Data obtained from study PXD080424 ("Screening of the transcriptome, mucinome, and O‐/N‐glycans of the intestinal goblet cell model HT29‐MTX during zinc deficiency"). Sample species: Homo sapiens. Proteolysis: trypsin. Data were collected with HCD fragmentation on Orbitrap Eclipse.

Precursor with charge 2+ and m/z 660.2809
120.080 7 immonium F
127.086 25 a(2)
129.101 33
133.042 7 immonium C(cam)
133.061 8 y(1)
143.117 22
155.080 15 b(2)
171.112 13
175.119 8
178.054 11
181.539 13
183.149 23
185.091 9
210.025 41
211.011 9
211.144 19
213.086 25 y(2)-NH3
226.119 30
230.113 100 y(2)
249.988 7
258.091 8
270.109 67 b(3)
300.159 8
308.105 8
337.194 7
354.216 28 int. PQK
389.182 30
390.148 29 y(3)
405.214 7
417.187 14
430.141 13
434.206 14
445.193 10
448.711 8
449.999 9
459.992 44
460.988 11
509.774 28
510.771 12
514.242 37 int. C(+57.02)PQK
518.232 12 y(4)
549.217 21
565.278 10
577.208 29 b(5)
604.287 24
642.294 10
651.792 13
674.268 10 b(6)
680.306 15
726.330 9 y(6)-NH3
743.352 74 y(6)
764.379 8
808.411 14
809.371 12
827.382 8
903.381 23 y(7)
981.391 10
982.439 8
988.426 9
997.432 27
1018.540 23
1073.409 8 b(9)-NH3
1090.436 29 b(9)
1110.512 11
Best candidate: GPDFC(+57.02)PQKC(+57.02)PN
Match confidence: confident
Molecular formula: C55H82N16O18S2 | Theoretical neutral mass: 1318.5434 Da | Error: +2.9 ppm | Share of listed intensity explained: 44% | Cleavages seen: 9 of 10 | Protein: Mucin-5AC (MUC5AC, P98088) | Protein's organism: Homo sapiens | Neutral mass: 1318.547 Da | Residues whose order the peaks leave open: G1-P2